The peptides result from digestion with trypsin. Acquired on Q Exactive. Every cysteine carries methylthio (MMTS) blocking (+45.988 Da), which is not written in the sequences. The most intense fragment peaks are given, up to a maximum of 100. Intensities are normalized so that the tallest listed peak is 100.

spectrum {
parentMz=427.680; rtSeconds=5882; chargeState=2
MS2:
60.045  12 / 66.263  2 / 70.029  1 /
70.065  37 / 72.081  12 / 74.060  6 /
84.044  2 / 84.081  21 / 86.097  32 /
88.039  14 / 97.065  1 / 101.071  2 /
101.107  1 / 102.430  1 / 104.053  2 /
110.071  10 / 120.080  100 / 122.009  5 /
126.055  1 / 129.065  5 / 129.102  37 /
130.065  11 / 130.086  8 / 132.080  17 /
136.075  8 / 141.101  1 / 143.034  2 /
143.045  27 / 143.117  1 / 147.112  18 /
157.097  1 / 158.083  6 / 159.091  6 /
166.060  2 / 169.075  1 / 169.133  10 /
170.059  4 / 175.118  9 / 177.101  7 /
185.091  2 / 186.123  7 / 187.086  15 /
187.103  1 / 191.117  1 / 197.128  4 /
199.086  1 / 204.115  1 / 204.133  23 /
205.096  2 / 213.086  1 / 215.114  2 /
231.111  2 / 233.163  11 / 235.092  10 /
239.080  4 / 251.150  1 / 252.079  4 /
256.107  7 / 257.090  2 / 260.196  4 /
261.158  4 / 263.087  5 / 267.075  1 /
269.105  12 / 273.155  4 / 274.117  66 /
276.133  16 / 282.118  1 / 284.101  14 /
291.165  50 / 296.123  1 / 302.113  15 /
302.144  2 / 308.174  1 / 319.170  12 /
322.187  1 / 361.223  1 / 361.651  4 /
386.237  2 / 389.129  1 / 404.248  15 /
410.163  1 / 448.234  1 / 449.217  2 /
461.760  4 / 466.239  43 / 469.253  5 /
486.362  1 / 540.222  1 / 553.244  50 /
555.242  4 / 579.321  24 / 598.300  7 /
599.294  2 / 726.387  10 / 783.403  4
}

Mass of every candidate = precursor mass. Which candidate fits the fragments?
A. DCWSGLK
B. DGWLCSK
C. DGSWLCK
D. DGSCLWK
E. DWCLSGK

Answer E: DWCLSGK. Series b and y, matched ions: 3 for A, 1 for B, 1 for C, 1 for D and 6 for E.

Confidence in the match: 99%
Assigned peaks: [(60.045, "imm(S)"), (84.081, "imm(K-NH3)"), (86.097, "imm(L/I)"), (88.039, "a1"), (101.107, "imm(K)"), (129.102, "y1-H2O"), (130.086, "y1-NH3"), (147.112, "y1"), (159.091, "imm(W)"), (186.123, "y2-H2O"), (204.133, "y2"), (273.155, "y3-H2O"), (274.117, "a2"), (284.101, "b2-H2O"), (291.165, "y3"), (302.113, "b2"), (361.651, "y6-NH3 2+"), (386.237, "y4-H2O"), (404.248, "y4"), (553.244, "y5")]